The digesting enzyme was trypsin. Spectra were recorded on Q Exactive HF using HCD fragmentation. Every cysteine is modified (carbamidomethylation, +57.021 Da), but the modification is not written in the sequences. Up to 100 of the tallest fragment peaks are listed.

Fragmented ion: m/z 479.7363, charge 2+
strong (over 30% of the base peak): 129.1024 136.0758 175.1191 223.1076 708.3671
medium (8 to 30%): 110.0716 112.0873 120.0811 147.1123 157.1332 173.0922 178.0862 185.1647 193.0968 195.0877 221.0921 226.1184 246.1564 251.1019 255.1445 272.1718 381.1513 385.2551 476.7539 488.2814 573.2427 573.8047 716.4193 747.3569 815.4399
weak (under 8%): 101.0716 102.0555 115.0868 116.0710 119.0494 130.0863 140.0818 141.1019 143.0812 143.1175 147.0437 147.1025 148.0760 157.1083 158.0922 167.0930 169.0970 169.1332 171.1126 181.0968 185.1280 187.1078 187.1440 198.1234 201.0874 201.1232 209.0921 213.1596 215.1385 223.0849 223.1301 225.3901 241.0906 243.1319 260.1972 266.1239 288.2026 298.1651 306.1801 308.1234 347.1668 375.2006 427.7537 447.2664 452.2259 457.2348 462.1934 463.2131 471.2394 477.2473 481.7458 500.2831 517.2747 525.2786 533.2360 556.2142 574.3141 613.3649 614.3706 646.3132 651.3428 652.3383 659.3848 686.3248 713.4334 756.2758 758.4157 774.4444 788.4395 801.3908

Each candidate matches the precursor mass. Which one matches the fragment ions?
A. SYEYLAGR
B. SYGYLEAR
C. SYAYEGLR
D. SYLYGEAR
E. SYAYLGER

SYGYLEAR, option B.

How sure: 99%
Peaks accounted for: 175.1191: y1; 246.1564: y2; 375.2006: y3; 488.2814: y4; 651.3428: y5; 708.3671: y6; 251.1019: b2; 308.1234: b3; 157.1083: y1-H2O; 158.0922: y1-NH3; 223.1076: a2; 102.0555: immonium E; 112.0873: immonium R-NH3; 136.0758: immonium Y